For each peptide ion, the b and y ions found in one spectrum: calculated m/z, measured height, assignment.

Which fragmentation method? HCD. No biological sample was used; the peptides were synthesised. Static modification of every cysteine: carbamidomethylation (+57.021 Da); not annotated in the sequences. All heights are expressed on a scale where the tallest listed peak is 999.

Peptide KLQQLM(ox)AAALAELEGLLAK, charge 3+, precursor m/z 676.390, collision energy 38
147.113	370	y1
218.150	394	y2
242.186	67	b2
306.197	139	b5(2+)
331.234	447	y3
370.245	78	b3
379.715	731	b6(2+)
415.234	446	b7(2+)
436.758	50	y8(2+)
444.318	113	y4
450.752	272	b8(2+)
486.271	184	b9(2+)
498.303	221	b4
501.340	684	y5
542.813	108	b10(2+)
611.388	398	b5
630.382	546	y6
642.853	51	b12(2+)
743.466	539	y7
758.423	285	b6
829.460	492	b7
829.463	492	y16(2+)
872.509	586	y8
900.497	382	b8
943.546	815	y9
971.534	999	b9
1056.630	186	y10
1084.618	136	b10
1127.667	147	y11
1155.655	51	b11
1198.704	40	y12
1284.698	46	b12

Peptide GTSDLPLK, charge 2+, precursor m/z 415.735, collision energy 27
147.113	193	y1
159.076	322	b2
260.197	52	y2
336.700	44	y6(2+)
357.250	470	y3
361.135	14	b4
387.224	66	y7(2+)
470.334	274	y4
585.361	187	y5
672.393	999	y6

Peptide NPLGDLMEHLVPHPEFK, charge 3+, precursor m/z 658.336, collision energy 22
147.113	18	y1
212.103	126	b2
294.181	87	y2
325.187	284	b3
377.698	78	y6(2+)
382.208	27	b4
427.232	19	y7(2+)
497.235	22	b5
504.234	71	b9(2+)
520.277	67	y4
560.776	202	b10(2+)
610.311	247	b11(2+)
610.320	247	b6
616.825	30	y10(2+)
682.345	73	y11(2+)
727.366	25	b13(2+)
738.887	57	y12(2+)
754.388	386	y6
796.401	120	y13(2+)
824.911	999	y14(2+)
840.414	79	b15(2+)
853.457	94	y7
881.453	290	y15(2+)
929.980	20	y16(2+)
966.541	25	y8
1120.546	22	b10

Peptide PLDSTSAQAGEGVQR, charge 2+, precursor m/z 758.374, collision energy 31
175.119	213	y1
211.144	518	b2
303.178	167	y2
326.171	999	b3
402.246	34	y3
413.203	326	b4
459.267	350	y4
514.251	103	b5
588.310	112	y5
601.283	64	b6
645.331	630	y6
672.320	85	b7
709.847	23	y14(2+)
716.369	738	y7
800.378	94	b8
844.427	671	y8
871.416	73	b9
915.464	621	y9
1002.496	873	y10
1103.544	416	y11
1190.576	438	y12
1305.603	922	y13
1418.687	206	y14

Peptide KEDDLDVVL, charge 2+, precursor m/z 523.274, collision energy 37
132.102	564	y1
231.170	237	y2
258.145	59	b2
373.172	148	b3
488.199	244	b4
601.283	260	b5
716.310	999	b6
815.378	498	b7
914.447	56	b8

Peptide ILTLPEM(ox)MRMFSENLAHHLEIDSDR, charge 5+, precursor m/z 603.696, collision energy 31
175.119	169	y1
227.175	489	b2
328.223	118	b3
377.178	178	y3
492.205	124	y4
492.741	199	y8(2+)
561.270	187	y9(2+)
596.789	150	y10(2+)
605.289	133	y5
653.331	87	y11(2+)
710.352	137	y12(2+)
734.332	159	y6
783.358	172	y19(3+)
818.390	51	y14(2+)
826.372	159	y20(3+)
847.416	177	y7
858.723	999	y21(3+)
896.417	59	y22(3+)
984.474	111	y8
1121.533	46	y9

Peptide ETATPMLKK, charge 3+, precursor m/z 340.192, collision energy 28
147.113	220	y1
231.098	18	b2
260.170	18	y4(2+)
275.208	167	y2
308.696	999	y5(2+)
359.220	212	y6(2+)
388.292	239	y3
394.739	44	y7(2+)
445.262	17	y8(2+)
519.332	312	y4
616.385	662	y5
717.433	71	y6
788.470	23	y7

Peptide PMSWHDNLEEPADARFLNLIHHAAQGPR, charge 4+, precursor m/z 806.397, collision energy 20
175.119	113	y1
316.133	136	b3
368.696	275	y7(2+)
437.226	549	y8(2+)
528.289	120	y5
567.653	999	y15(3+)
599.326	291	y6
620.259	109	b10(2+)
639.271	95	b5
662.026	461	y18(3+)
708.658	87	b18(3+)
736.385	360	y7
746.353	87	b19(3+)
823.763	314	y22(3+)
829.734	265	b21(3+)
862.105	306	y23(3+)
873.444	344	y8
875.420	281	b22(3+)
899.099	187	b23(3+)
907.792	451	y24(3+)
1119.026	181	b19(2+)
1121.577	95	y20(2+)
1175.568	192	b20(2+)
1244.097	140	b21(2+)
1522.627	284	b13

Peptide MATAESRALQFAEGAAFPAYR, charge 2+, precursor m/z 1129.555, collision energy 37
175.119	867	y1
203.085	208	b2
304.133	256	b3
506.272	748	y4
639.319	219	b12(2+)
653.341	774	y5
852.436	887	y8
877.952	999	y16(2+)
981.479	291	y9
1052.516	484	y10
1059.525	305	b10
1199.584	590	y11
1327.643	455	y12
1440.727	522	y13
1511.764	713	y14
1752.837	343	b17

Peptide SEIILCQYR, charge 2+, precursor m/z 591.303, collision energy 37
175.119	826	y1
217.082	999	b2
330.166	276	b3
338.182	73	y2
466.241	118	y3
626.271	453	y4
739.356	769	y5
852.440	743	y6
965.524	296	y7

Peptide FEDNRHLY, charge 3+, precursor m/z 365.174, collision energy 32
182.081	999	y1
277.118	70	b2
295.165	198	y2
351.688	115	y5(2+)
409.201	99	y6(2+)
432.224	79	y3
473.723	137	y7(2+)
588.325	70	y4
662.289	163	b5
702.368	208	y5
799.348	52	b6
817.395	114	y6